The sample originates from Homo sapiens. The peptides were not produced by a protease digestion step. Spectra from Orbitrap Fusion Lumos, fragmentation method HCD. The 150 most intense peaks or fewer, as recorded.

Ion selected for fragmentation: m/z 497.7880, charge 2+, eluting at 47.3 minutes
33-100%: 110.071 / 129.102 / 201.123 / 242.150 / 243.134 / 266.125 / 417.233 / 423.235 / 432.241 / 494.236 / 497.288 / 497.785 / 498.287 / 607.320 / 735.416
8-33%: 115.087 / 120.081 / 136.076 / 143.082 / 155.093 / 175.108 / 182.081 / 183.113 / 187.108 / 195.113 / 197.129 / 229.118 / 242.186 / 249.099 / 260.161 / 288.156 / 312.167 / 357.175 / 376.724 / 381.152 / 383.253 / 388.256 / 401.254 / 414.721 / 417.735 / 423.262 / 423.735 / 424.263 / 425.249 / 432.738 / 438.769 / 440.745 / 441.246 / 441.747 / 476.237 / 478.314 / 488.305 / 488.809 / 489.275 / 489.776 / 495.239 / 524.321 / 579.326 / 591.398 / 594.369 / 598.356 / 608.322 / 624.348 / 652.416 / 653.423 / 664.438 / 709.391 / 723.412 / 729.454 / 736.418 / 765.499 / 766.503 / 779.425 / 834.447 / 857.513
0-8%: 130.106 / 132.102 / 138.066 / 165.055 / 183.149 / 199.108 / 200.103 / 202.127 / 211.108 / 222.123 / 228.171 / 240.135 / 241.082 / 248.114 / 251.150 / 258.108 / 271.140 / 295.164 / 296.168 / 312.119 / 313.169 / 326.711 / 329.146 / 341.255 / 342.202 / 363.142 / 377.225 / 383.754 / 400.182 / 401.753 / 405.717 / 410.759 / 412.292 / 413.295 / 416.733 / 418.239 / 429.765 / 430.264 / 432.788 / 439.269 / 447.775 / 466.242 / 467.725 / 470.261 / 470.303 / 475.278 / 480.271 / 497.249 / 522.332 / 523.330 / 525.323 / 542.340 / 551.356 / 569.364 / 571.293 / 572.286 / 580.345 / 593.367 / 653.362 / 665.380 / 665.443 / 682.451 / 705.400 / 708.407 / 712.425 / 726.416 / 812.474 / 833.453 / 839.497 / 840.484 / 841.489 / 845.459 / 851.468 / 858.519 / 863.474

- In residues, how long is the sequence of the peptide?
  Number of residues: 8.

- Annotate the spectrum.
  132.102 y1 | 260.161 y2 | 388.256 y3 | 729.454 y6 | 857.513 y7 | 266.125 b2 | 381.152 b3 | 494.236 b4 | 607.320 b5 | 735.416 b6 | 863.474 b7 | 432.241 b7^2 | 242.150 y2-H2O | 243.134 y2-NH3 | 712.425 y6-NH3 | 839.497 y7-H2O | 840.484 y7-NH3 | 248.114 b2-H2O | 249.099 b2-NH3 | 363.142 b3-H2O | 845.459 b7-H2O | 423.235 b7-H2O^2 | 466.242 a4 | 579.326 a5 | 489.275 prec-NH3^2 | 497.785 prec^2 | 342.202 internal-DLL | 357.175 internal-QDL | 470.261 internal-QDLL | 110.071 imm. H | 423.735 b7-H2O^2+i | 432.738 b7^2+i | 489.776 prec-NH3^2+i | 495.239 b4+i | 498.287 prec^2+i | 608.322 b5+i | 736.418 b6+i | 841.489 y7-NH3+i | 858.519 y7+i

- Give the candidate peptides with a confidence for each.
  - HQDLLKQI, confident, 99%
Likely co-fragmented peptide: AAQEAVKLY/2 at m/z 496.77, with 143.082 b2 | 182.081 y1 | 271.140 b3 | 295.164 y2 | 400.182 b4 | 423.262 y3 | 522.332 y4 | 593.367 y5